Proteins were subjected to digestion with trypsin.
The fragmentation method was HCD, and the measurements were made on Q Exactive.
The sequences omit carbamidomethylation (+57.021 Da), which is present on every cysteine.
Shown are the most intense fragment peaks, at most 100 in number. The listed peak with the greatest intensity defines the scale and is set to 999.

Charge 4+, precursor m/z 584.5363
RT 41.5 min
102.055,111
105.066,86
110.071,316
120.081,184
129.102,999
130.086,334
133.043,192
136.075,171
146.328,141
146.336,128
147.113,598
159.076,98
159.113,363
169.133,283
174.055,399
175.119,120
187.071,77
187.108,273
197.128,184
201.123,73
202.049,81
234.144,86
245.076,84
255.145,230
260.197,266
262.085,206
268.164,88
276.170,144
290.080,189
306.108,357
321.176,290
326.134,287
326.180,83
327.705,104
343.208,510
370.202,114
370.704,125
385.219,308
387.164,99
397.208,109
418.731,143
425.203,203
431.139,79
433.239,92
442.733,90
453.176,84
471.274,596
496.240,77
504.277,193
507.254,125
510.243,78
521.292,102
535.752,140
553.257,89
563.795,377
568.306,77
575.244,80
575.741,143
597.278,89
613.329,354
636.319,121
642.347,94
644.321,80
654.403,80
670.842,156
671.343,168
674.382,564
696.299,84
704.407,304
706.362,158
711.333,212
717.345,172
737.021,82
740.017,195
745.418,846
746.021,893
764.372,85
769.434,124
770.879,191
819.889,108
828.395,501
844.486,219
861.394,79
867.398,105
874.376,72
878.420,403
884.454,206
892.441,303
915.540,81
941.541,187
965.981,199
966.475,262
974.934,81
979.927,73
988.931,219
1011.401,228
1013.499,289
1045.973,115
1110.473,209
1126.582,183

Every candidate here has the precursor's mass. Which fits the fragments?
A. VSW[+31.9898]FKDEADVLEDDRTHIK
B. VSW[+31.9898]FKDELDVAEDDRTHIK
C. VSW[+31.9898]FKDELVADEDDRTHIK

Select A (VSW[+31.9898]FKDEADVLEDDRTHIK). Series b and y, matched ions: 23 for A, 18 for B and 18 for C.

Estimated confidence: 90%
Identified fragments: imm(E) = 102.055, imm(H) = 110.071, imm(F) = 120.081, y1-H2O = 129.102, y1-NH3 = 130.086, y1 = 147.113, a2 = 159.113, b2 = 187.108, y2 = 260.197, y5++ = 327.705, y6++ = 385.219, b3-H2O = 387.164, internal DEAD = 431.139, y7++ = 442.733, internal SW[+31.9898]F = 453.176, y8++ = 507.254, internal DRTH = 510.243, y9++ = 563.795, y10++ = 613.329, y16+++ = 644.321, y5 = 654.403, y11++ = 670.842, y11++ isotope = 671.343, y12++ = 706.362, y18+++ = 746.021, y6 = 769.434, y13++ = 770.879, y14-NH3++ = 819.889, y14++ = 828.395, y7 = 884.454, y15++ = 892.441, y16++ = 965.981, y16++ isotope = 966.475, y8 = 1013.499, b9 = 1110.473, y9 = 1126.582